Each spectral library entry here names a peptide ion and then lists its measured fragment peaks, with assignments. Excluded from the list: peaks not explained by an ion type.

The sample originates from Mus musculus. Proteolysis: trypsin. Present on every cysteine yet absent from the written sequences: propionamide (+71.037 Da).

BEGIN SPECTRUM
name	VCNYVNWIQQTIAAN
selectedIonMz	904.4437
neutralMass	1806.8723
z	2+
pico m/z 133.0606, int. 100.0 y1+;
pico m/z 136.0756, int. 9.5 Y immonium;
pico m/z 143.0814, int. 10.1 int. AA;
pico m/z 159.0916, int. 10.0 W immonium;
pico m/z 185.1278, int. 6.8 int. IA;
pico m/z 187.0704, int. 22.9 y2-NH3+;
pico m/z 204.0975, int. 37.3 y2+;
pico m/z 212.1028, int. 19.9 int. QT-H2O;
pico m/z 215.1390, int. 11.4 int. TI;
pico m/z 230.1125, int. 7.2 int. QT;
pico m/z 242.1497, int. 10.0 int. IQ;
pico m/z 246.1260, int. 25.9 a2+;
pico m/z 257.1246, int. 16.7 y3-H2O+;
pico m/z 274.1216, int. 41.3 b2+;
pico m/z 275.1346, int. 31.1 y3+;
pico m/z 286.1765, int. 10.8 int. TIA;
pico m/z 289.0963, int. 12.7 int. CN;
pico m/z 301.1286, int. 9.8 int. NW;
pico m/z 340.1610, int. 29.0 int. QQT-H2O;
pico m/z 357.2115, int. 8.6 int. TIAA;
pico m/z 358.1713, int. 10.6 int. QQT;
pico m/z 370.2068, int. 7.1 y4-H2O+;
pico m/z 377.1820, int. 11.9 int. NYV;
pico m/z 388.1643, int. 23.2 b3+;
pico m/z 452.1611, int. 23.8 int. CNY;
pico m/z 471.2548, int. 10.0 y5-H2O+;
pico m/z 523.2327, int. 12.7 a4+;
pico m/z 551.2231, int. 42.1 b4+;
pico m/z 622.2990, int. 11.5 a5+;
pico m/z 650.2967, int. 13.5 b5+;
pico m/z 764.3362, int. 18.6 b6+;
pico m/z 933.3866, int. 12.0 b7-NH3+;
pico m/z 950.4203, int. 19.7 b7+;
pico m/z 1046.4659, int. 12.4 b8-NH3+;
pico m/z 1403.6390, int. 9.5 b11-NH3+
END SPECTRUM
Assignment confidence: confident, 99%

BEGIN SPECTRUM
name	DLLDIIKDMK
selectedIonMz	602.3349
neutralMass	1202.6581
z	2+
pico m/z 84.0812, int. 15.0 K-NH3 immonium;
pico m/z 86.0969, int. 49.3 L/I immonium;
pico m/z 129.1025, int. 31.9 y1-H2O+;
pico m/z 201.1236, int. 100.0 a2+;
pico m/z 229.1180, int. 59.3 b2+;
pico m/z 278.1518, int. 30.0 y2+;
pico m/z 342.2027, int. 25.2 b3+;
pico m/z 393.1791, int. 16.0 y3+;
pico m/z 457.2300, int. 13.7 b4+;
pico m/z 862.4670, int. 30.8 y7+;
pico m/z 975.5533, int. 19.7 y8+
END SPECTRUM
Assignment confidence: confident, 99%